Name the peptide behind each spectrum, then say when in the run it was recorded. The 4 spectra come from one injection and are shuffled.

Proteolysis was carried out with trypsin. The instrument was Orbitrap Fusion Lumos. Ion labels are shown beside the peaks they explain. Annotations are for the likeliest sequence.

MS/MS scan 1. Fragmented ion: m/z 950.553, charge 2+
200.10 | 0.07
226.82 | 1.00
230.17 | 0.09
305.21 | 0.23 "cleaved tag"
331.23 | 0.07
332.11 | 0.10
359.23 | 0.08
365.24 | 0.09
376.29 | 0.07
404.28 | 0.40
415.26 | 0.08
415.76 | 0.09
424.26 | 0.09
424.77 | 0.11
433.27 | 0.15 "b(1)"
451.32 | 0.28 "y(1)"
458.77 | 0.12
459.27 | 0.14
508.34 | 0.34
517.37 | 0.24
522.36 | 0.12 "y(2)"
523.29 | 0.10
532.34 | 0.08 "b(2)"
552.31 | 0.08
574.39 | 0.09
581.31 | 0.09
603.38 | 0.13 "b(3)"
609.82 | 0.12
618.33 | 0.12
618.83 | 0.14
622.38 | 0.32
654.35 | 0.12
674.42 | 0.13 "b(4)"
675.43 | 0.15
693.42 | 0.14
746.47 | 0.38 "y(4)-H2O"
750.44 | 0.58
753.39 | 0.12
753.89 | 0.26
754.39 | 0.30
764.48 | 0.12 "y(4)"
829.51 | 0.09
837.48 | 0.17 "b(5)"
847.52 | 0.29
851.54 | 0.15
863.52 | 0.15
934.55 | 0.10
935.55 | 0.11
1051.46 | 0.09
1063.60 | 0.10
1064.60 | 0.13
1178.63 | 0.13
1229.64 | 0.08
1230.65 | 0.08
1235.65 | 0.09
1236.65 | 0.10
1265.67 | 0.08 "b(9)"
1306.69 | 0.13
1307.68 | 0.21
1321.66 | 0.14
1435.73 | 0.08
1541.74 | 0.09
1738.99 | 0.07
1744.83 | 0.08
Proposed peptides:
1. [+304.2071]-QVAAYLADEIAK[+304.2071] (0.99)
RT: 81.5 min

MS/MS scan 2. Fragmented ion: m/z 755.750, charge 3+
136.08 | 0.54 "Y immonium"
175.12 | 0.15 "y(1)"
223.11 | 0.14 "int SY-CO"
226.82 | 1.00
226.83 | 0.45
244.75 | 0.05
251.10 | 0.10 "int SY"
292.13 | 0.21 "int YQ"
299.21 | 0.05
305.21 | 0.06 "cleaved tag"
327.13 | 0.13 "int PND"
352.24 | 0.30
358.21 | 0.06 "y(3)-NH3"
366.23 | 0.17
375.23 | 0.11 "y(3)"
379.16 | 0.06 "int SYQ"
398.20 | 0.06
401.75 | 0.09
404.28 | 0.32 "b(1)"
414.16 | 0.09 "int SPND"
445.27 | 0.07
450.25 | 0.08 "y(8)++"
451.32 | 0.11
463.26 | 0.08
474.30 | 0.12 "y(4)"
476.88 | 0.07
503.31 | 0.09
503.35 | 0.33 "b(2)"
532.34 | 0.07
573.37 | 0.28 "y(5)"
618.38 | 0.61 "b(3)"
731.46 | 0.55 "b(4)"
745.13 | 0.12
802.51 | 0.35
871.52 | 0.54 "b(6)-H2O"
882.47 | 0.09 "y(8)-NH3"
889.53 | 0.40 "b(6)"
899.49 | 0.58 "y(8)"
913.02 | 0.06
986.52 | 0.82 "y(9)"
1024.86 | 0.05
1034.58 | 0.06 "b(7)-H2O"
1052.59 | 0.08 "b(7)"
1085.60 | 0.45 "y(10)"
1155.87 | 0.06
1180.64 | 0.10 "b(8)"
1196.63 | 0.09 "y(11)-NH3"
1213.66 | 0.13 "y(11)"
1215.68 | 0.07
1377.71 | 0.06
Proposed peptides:
1. [+304.2071]-VVN[+0.9840]IASYQVSPNDVVSIR (0.99)
RT: 78.5 min

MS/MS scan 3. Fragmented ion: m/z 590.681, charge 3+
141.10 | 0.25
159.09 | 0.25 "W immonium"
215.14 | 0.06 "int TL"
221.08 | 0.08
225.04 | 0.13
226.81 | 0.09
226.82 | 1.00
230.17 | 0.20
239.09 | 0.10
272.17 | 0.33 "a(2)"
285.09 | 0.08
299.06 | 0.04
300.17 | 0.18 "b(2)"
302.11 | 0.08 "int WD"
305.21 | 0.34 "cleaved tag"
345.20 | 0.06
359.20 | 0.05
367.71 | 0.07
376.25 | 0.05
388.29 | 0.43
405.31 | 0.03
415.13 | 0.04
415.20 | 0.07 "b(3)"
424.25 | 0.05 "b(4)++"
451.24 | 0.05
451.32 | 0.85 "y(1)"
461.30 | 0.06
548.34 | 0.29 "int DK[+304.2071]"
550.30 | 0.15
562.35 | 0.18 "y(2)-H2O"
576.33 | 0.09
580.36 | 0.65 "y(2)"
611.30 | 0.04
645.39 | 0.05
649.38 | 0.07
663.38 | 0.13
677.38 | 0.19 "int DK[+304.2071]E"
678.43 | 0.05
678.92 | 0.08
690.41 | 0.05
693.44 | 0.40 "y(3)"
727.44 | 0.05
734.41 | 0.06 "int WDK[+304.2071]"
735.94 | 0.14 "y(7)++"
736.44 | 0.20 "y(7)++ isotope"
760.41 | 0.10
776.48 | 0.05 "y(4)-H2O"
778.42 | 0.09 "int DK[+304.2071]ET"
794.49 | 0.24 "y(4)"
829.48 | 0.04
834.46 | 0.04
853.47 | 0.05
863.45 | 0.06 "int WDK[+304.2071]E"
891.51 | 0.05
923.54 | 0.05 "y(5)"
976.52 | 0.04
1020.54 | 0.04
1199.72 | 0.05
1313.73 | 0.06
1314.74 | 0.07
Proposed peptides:
1. LWDK[+304.2071]ETLEK[+304.2071] (0.99)
RT: 59.3 min

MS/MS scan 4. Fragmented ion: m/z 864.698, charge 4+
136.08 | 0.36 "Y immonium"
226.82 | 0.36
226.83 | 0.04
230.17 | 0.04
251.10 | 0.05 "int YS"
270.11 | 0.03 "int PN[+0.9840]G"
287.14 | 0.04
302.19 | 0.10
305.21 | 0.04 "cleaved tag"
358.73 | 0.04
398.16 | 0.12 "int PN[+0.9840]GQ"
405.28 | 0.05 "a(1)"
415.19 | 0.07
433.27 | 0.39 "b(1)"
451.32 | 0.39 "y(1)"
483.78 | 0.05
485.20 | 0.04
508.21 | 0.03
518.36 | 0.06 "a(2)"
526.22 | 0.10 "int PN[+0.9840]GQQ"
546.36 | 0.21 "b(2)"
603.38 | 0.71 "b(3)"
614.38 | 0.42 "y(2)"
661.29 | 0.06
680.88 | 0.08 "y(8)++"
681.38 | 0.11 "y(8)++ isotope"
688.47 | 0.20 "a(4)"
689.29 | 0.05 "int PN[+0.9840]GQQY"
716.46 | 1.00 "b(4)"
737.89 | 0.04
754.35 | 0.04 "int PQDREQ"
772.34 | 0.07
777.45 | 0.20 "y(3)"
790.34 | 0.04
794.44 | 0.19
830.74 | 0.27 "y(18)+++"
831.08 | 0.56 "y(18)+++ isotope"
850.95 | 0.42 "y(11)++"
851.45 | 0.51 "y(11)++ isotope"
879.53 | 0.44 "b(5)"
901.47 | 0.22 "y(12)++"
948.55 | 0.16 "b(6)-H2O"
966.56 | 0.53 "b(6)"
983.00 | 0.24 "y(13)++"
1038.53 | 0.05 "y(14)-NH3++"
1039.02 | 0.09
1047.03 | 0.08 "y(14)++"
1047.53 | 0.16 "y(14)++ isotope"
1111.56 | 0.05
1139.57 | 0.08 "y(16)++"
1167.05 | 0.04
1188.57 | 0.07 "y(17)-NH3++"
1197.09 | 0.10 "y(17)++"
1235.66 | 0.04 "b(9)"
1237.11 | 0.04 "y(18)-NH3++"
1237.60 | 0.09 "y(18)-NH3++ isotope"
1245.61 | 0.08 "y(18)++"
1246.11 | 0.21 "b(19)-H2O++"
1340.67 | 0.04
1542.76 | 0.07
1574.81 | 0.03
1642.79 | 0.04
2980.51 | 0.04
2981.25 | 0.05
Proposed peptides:
1. [+304.2071]-QIGIYSPN[+0.9840]GQQYTPQDREQVAYYK[+304.2071] (0.95)
RT: 66.2 min